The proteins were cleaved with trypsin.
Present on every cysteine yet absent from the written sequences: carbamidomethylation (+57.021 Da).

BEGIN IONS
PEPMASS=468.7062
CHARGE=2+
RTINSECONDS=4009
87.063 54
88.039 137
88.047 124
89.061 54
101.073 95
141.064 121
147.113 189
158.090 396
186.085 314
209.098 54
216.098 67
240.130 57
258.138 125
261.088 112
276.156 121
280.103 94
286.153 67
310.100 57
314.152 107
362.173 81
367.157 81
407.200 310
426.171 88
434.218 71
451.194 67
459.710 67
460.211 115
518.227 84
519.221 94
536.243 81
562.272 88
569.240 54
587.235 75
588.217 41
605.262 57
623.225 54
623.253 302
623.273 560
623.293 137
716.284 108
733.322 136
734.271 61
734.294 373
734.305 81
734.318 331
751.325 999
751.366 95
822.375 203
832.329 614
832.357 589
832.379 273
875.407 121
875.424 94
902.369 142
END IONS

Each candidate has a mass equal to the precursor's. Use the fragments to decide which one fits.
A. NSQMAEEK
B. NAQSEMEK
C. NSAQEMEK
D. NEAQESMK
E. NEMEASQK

Best fit: B

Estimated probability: 0.99
Ion assignments: 147.113 is y1; 158.090 is a2; 186.085 is b2; 216.098 is QS internal; 276.156 is y2; 286.153 is a3; 314.152 is b3; 367.157 is y6-18^2+; 407.200 is y3; 459.710 is prec-18^2+; 518.227 is y4-18; 519.221 is y4-17; 536.243 is y4; 605.262 is y5-18; 623.273 is y5; 733.322 is y6-18; 734.305 is y6-17; 751.325 is y6; 822.375 is y7